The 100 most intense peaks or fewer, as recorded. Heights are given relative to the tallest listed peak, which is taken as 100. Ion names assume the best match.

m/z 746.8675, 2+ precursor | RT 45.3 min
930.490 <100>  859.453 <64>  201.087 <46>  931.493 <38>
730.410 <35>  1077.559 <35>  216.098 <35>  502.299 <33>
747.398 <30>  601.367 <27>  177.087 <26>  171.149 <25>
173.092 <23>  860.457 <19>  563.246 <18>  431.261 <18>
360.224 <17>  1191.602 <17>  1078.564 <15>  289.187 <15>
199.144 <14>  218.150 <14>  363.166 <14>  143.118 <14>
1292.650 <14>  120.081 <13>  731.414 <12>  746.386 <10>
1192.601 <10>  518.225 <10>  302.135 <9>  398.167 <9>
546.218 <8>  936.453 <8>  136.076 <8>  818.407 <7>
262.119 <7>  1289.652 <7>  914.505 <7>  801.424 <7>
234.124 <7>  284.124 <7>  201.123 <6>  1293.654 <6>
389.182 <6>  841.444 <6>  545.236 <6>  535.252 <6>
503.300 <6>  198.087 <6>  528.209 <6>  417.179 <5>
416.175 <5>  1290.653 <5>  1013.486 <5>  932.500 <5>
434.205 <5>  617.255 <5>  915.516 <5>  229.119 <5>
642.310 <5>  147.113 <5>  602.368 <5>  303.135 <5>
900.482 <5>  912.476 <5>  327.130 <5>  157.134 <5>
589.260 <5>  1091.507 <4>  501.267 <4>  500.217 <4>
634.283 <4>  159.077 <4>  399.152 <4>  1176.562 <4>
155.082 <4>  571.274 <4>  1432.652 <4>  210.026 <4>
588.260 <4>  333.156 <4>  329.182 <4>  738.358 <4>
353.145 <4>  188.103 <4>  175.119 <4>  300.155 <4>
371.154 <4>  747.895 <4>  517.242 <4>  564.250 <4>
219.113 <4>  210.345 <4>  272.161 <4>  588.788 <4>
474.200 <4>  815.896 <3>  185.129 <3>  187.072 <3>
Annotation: 930.49 y10+, 859.45 y9+, 201.09 b2+, 931.49 y10+ 13C, 730.41 y8+, 1077.56 y11+, 216.10 TN internal, 502.30 y6+, 601.37 y7+, 173.09 a2+, 860.46 y9+ 13C, 563.25 b5+, 431.26 y5+, 360.22 y4+, 1191.60 y12+, 1078.56 y11+ 13C, 289.19 y3+, 218.15 y2+, 363.17 TNF internal, 1292.65 y13+, 120.08 immonium F, 731.41 y8+ 13C, 1192.60 y12+ 13C, 302.14 b3+, 398.17 b4-H2O+, 546.22 b5-NH3+, 262.12 NF internal, 234.12 NF-CO internal, 284.12 b3-H2O+, 201.12 y2-NH3+, 1293.65 y13+ 13C, 841.44 y9-H2O+, 545.24 b5-H2O+, 535.25 a5+, 503.30 y6+ 13C, 198.09 TN-H2O internal, 416.18 b4+, 932.50 y10+ 13C2, 434.21 TNFA internal, 617.26 b6-NH3+, 229.12 EV internal, 602.37 y7+ 13C, 912.48 y10-H2O+, 634.28 b6+, 399.15 b4-NH3+, 333.16 NFA internal, 738.36 prec-NH3++, 188.10 TN-CO internal, 300.16 EVA internal, 564.25 b5+ 13C, 219.11 FA internal, 272.16 y3-NH3+
Proposed peptide: AETNFAEEVAAAAK[Methyl]G, 90%
Modifications: methylation on K14 | Formula: C64H101N17O24 | Calculated mass: 1491.7205 Da | Error: -0.1 ppm | Precursor neutral mass: 1491.720 Da | Stretches of unproven order: A1-E2, K14-G15

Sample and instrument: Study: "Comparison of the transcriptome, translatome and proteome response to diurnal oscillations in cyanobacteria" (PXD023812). This sample is of Synechocystis sp. PCC 6803 substr. GT-I origin. Conditions of this sample: strain: PCC 6803 substrain GT-I; material: cells; medium: BG-11; setting: turbidostat photobioreactor, artificial day-night light regime, 7% CO2. The enzyme used for digestion was trypsin. MS/MS on Q Exactive HF, fragmentation by HCD.